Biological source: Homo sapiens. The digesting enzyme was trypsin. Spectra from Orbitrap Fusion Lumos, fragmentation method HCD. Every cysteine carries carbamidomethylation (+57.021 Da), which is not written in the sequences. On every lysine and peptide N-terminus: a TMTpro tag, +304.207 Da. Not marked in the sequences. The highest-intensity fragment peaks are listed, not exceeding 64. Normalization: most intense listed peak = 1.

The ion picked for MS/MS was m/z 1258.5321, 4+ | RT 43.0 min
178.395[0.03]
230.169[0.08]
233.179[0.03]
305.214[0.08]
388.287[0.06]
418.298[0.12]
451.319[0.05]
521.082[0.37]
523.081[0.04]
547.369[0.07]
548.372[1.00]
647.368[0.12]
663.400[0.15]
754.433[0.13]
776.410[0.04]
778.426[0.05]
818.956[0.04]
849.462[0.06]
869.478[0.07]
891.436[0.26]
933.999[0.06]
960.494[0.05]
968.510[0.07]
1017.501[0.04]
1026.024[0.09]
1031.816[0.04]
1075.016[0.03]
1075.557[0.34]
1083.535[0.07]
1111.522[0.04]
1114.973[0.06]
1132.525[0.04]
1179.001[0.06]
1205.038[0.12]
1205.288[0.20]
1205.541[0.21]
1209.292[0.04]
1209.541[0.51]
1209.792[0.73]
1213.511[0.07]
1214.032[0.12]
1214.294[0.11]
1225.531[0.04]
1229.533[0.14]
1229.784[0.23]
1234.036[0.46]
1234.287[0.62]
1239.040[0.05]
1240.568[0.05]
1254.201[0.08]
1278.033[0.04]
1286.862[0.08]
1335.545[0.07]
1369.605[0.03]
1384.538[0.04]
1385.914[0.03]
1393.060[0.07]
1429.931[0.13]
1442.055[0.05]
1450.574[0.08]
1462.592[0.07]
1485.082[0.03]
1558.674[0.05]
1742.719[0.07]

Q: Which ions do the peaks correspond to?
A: 451.319 [y1], 548.372 [y2], 663.400 [y3], 778.426 [y4], 849.462 [y5], 1075.557 [y7], 754.433 [y8^2], 818.956 [y9^2], 869.478 [y10^2], 933.999 [y11^2], 1017.501 [y12^2], 1075.016 [y13^2], 1132.525 [y14^2], 418.298 [b1], 647.368 [b4], 776.410 [b5], 891.436 [b6], 1111.522 [b8], 1240.568 [b9], 1369.605 [b10], 1742.719 [b13], 1114.973 [b17^2], 1179.001 [b18^2], 1384.538 [b21^2], 1442.055 [b22^2], 960.494 [y6-H2O], 968.510 [y12-H3PO4^2], 1026.024 [y13-H3PO4^2], 1083.535 [y14-H3PO4^2], 1213.511 [b19-H3PO4^2], 1278.033 [b20-H3PO4^2], 1335.545 [b21-H3PO4^2], 1393.060 [b22-H3PO4^2], 1450.574 [b23-H3PO4^2], 1234.036 [p-H3PO4^4], 305.214 [whole tag], 1234.287 [p-H3PO4^4 iso1]

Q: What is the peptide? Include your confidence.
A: LGGDEDGYEEEEDENSRQS(+79.97)EDDDS(+79.97)ETEKPEADDPK (good); else LGGDEDGYEEEEDENS(+79.97)RQSEDDDS(+79.97)ETEKPEADDPK (speculative)
Localization is not certain.

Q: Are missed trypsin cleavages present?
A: 1 missed, following R17.

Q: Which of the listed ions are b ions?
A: b1, b4, b5, b6, b8, b9, b10, b13, b17, b18, b21 and b22.